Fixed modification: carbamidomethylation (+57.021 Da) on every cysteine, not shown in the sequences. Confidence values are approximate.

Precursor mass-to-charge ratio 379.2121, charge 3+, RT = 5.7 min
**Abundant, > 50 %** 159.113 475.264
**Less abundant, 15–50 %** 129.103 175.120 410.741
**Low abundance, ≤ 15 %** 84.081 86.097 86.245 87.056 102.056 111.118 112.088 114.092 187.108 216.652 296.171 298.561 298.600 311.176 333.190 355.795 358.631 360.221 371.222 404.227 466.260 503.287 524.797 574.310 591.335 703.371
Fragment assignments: 175.120: y1 +R, 591.335: y4 +PYR, 296.171: y4^2, 360.221: y5^2 +K, 410.741: y6^2 +T, 475.264: y7^2 +E, 524.797: y8^2 +V, 187.108: b2 +SV, 574.310: y4-NH3, 466.260: y7-H2O^2, 159.113: a2, 84.081: imm K-NH3, 102.056: imm E, 112.088: imm R-NH3
Best hit: SVETKPYRR [99%]
Mods: none
Calculated mass: 1134.6146 Da
Error: -0.1 ppm
Measured neutral mass: 1134.614 Da
Stretches of unproven order: P6-R8

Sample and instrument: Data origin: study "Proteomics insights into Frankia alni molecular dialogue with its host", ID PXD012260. The specimen is from Frankia alni ACN14a. Sample details: strain: ACN14a. The proteins had been digested by trypsin. Data were collected on Q Exactive.